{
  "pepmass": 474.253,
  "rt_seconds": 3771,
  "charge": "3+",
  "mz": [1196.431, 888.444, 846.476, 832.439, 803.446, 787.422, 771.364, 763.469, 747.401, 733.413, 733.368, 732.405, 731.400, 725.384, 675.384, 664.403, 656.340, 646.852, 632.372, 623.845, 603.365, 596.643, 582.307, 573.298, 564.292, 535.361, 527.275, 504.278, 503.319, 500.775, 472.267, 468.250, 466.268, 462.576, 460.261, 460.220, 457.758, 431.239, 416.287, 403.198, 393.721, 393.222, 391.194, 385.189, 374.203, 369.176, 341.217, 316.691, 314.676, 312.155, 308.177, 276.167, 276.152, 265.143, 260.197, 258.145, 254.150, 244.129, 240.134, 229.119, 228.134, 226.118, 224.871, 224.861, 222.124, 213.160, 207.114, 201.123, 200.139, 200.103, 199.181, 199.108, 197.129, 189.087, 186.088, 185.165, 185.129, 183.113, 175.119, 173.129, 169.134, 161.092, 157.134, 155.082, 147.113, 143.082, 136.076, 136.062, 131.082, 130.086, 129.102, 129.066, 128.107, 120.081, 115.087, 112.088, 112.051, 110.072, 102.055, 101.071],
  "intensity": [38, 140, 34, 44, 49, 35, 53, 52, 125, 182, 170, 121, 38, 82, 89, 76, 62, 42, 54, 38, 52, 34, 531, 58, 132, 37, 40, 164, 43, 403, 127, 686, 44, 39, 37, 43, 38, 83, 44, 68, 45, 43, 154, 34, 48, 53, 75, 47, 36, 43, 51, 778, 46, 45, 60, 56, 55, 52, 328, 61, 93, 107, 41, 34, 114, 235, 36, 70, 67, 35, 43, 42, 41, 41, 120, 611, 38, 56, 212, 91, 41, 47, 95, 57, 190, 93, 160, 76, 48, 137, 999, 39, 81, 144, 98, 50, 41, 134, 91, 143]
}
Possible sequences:
* EKYGPVDKLDTR [99%]
Modified residues: none
Molecular formula: C62H101N17O21
Bond coverage: 11 of 11
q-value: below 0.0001
Measured neutral mass: 1419.737 Da
Order not shown by the fragments: none
Matched peaks:
102.055 a1
112.088 imm R-NH3
136.076 imm Y
155.082 GP internal
169.134 PV-CO internal
175.119 y1
197.129 PV internal
201.123 LD-CO internal
229.119 LD internal
240.134 b2-H2O
244.129 y4-NH3 2+
254.150 GPV internal
258.145 b2
276.167 y2
308.177 y5-NH3 2+
312.155 PVD internal
316.691 y5 2+
369.176 GPVD internal
374.203 y6 2+
391.194 y3
403.198 b3-H2O
431.239 y11 3+
460.220 b4-H2O
468.250 p-H2O 3+
472.267 y8 2+
500.775 y9 2+
504.278 y4
564.292 b10-H2O 2+
573.298 b10 2+
582.307 y10 2+
632.372 y5
656.340 b6-H2O
747.401 y6
771.364 b7-H2O
846.476 y7

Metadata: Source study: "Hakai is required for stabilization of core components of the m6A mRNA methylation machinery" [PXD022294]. The sample was taken from Drosophila melanogaster. Sample details: strain: S2R+; material: cells; genotype: control knockdown (lacZ dsRNA). The protease used was trypsin. The instrument in this experiment was Q Exactive Plus; ions were fragmented by HCD.